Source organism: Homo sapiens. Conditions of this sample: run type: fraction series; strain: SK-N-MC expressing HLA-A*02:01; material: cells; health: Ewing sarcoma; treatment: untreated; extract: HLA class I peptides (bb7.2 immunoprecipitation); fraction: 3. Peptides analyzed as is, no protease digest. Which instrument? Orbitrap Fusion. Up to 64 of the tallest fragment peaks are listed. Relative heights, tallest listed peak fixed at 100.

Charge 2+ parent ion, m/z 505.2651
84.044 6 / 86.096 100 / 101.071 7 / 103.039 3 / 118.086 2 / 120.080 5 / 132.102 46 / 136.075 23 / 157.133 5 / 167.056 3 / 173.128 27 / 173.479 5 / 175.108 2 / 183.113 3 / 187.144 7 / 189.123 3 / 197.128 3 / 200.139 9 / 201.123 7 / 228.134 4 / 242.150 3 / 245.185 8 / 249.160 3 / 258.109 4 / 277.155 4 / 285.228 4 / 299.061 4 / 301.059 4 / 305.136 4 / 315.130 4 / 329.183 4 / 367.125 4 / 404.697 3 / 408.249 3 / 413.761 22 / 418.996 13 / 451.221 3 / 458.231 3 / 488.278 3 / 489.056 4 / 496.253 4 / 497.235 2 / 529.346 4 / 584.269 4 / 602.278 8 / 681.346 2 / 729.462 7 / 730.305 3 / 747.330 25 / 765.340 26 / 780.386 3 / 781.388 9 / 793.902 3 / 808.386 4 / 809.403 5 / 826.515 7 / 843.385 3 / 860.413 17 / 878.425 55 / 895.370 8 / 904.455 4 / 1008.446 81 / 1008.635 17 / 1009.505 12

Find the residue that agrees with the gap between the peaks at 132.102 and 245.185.
Difference 113.083, in line with leucine or isoleucine (L/I) (residue mass 113.084).

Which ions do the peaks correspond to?
84.04 [imm E-H2O], 86.10 [imm L/I], 101.07 [imm Q], 132.10 [y1], 136.08 [imm Y], 173.13 [a2], 183.11 [b2-H2O], 201.12 [b2], 242.15 [internal LQ], 245.19 [y2], 249.16 [internal YL-CO], 258.11 [internal QE], 277.16 [internal YL], 315.13 [internal QEG], 329.18 [b3], 408.25 [y3], 496.25 [precursor-H2O(2+)], 497.24 [b5-H2O], 584.27 [b6-H2O], 602.28 [b6], 681.35 [y6], 747.33 [b7-H2O], 765.34 [b7], 809.40 [y7], 860.41 [b8-H2O], 878.43 [b8]

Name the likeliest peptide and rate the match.
SLQEGSYLL
Confidence: 0.99

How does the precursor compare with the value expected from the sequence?
The theoretical value, m/z 505.2637, yields a relative error of +2.8 ppm.

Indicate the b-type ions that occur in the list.
b2, b3, b6, b7 and b8.

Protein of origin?
Little elongation complex subunit 2 (ICE2, Q659A1), residues 854 to 862.